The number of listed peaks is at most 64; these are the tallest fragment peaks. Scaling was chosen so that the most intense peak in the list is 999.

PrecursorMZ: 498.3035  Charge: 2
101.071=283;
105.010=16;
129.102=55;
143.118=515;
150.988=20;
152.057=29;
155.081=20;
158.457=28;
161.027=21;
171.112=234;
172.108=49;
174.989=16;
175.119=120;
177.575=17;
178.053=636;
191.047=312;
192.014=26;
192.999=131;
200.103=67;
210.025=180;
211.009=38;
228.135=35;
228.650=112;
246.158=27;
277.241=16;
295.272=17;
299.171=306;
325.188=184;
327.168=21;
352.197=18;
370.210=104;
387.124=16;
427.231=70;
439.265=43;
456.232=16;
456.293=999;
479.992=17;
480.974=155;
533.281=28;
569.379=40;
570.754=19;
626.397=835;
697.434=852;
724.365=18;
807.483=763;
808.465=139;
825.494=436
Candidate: AVQAGIPLAR
Confidence: 99%
Chemical formula: C44H78N14O12
Monoisotopic mass: 994.5924 Da
Precursor mass error: +0.1 ppm
Share of listed intensity explained: 64%
Cleavages seen: 7 of 9
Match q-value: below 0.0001
Taxon: Escherichia coli
Measured neutral mass: 994.592 Da
Order not shown by the fragments: A1-V2, P7-L8
Assigned peaks: 101.071 is imm(Q); 143.118 is a2; 171.112 is b2; 172.108 is QA-CO internal; 175.119 is y1; 200.103 is QA internal; 228.135 is VQ internal; 246.158 is y2; 299.171 is b3; 352.197 is b4-H2O; 370.210 is b4; 427.231 is b5; 439.265 is y4-NH3; 456.293 is y4; 569.379 is y5; 626.397 is y6; 697.434 is y7; 808.465 is y8-NH3; 825.494 is y8

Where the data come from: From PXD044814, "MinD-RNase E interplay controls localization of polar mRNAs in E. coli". The sample originates from Escherichia coli. Experimental condition: strain: chi1488 (minicell-producing); material: minicells (cell poles); extract: anti-GFP pull-down of MS2-GFP-bound RNA, on-bead tryptic digest. Proteins were digested with trypsin. Spectrometer: Q Exactive Plus. Charge deconvolution was applied to those fragments whose charge was readable.